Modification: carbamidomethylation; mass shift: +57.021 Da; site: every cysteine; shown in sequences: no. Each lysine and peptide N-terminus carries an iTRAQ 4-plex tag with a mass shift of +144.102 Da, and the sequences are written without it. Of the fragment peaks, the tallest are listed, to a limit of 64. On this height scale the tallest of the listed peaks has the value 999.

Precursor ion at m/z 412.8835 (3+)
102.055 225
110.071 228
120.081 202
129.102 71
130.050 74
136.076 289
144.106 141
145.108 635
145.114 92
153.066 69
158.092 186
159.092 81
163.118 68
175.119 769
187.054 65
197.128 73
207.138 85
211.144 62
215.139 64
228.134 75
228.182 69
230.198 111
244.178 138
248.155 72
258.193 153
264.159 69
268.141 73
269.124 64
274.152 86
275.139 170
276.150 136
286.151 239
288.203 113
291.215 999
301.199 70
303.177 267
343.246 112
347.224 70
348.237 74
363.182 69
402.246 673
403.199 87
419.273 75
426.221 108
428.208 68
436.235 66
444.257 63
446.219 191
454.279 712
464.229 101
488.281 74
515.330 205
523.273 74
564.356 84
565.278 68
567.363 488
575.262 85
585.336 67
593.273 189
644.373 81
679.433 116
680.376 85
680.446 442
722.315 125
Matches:
- MSTEEIVQR (confidence 99%)
Chemical formula: C48[13C]3H89N14[15N]O18S
Mass error: -1.2 ppm
Share of listed intensity explained: 40%
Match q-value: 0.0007
Observed mass: 1235.629 Da
Residues the ladder does not order: none
Fragment matches: 175.119 y1; 303.177 y2; 402.246 y3; 515.330 y4; 644.373 y5; 276.150 b1; 363.182 b2; 464.229 b3; 593.273 b4; 722.315 b5; 158.092 y1-NH3; 286.151 y2-NH3; 446.219 b3-H2O; 575.262 b4-H2O; 248.155 a1; 436.235 a3; 565.278 a4; 102.055 Imm-E; 145.108 intact tag

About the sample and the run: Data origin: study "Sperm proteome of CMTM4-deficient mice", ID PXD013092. The sample was obtained from Mus musculus. Recorded for this sample: material: sperm; itraq mix: Cmtm4 knockout and wild type. Enzyme: trypsin. The instrument in this experiment was Q Exactive.